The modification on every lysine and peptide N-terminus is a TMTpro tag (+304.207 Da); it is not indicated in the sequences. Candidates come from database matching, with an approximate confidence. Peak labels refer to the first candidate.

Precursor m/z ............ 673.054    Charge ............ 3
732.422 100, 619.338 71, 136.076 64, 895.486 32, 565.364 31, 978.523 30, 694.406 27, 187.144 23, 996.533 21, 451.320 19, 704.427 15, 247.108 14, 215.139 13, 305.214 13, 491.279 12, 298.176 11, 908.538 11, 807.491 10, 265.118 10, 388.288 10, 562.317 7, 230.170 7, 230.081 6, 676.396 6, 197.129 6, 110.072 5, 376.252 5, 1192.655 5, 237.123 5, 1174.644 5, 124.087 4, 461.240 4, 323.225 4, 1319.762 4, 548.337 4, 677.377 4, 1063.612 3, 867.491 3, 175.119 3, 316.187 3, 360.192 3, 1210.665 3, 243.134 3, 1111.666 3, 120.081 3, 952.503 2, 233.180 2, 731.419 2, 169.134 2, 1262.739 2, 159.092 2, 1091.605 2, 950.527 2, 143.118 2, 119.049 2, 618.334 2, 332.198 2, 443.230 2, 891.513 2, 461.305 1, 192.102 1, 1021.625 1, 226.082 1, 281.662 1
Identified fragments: y1 = 451.320, y2 = 565.364, y3 = 694.406, y4 = 807.491, y5 = 908.538, y6 = 1021.625, b1 = 376.252, b2 = 491.279, b3 = 562.317, b4 = 619.338, b5 = 732.422, b6 = 895.486, b7 = 996.533, b9 = 1210.665, y2-17 = 548.337, y3-18 = 676.396, y3-17 = 677.377, y5-17 = 891.513, b7-18 = 978.523, b8-18 = 1091.605, b9-18 = 1192.655, a5 = 704.427, a6 = 867.491, int. TI-28 = 187.144, int. TI-18 = 197.129, int. TI = 215.139, int. YT-28 = 237.123, int. LE = 243.134, int. YT-18 = 247.108, int. YT = 265.118, int. TIT-18 = 298.176, int. TIT = 316.187, immonium Y = 136.076, intact tag = 305.214
Candidates: {"ADAGIYTITLENK": "secure, 99%"}
Modified residues: only the fixed ones
Molecular formula: C78[13C]14H151N17[15N]4O28
Theoretical neutral mass: 2016.1389 Da
Share of listed intensity explained: 86%
Cleavages seen: 12 of 12
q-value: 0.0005
Protein: Titin (TTN, Q8WZ42)
Species: Homo sapiens
Precursor neutral mass: 2016.140 Da

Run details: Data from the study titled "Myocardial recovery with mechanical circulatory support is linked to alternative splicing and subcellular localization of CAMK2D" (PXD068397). organism=Homo sapiens. Cleaved with trypsin. Instrument: Q Exactive HF-X. These are deconvoluted peaks, so an ion of higher charge, the precursor included, can appear at its 1+ m/z.